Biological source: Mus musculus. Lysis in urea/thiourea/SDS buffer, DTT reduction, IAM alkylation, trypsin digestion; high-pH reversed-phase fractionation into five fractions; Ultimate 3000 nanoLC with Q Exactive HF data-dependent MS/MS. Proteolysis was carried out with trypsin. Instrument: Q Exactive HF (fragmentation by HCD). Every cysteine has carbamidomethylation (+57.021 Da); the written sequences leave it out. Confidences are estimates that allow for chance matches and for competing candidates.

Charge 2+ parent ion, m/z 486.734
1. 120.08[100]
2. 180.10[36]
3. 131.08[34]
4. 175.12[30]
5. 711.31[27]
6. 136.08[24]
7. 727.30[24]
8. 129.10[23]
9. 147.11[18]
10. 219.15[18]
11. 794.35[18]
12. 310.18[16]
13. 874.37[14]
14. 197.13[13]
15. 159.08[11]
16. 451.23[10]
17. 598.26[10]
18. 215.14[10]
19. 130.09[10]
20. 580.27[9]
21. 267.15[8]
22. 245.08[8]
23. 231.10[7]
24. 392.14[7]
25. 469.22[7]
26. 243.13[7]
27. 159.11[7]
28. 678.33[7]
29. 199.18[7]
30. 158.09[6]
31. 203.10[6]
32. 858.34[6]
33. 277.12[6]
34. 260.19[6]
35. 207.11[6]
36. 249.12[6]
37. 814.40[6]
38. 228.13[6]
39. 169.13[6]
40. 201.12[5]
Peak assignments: 120.08 = imm. F, 129.10 = y1-H2O, 130.09 = y1-NH3, 131.08 = a2, 136.08 = imm. Y, 147.11 = y1, 159.08 = b2, 310.18 = y2, 814.40 = y6
Top hit: SAEDFIYK
Confidence: fairly confident, 90%
PTMs: none
Formula: C45H65N9O15
Monoisotopic mass: 971.4600 Da
Intensity explained: 41%
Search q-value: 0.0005
From protein: Neurobeachin like 1 (Nbeal1, E9PYP2)
Taxon: Mus musculus
Observed mass: 971.453 Da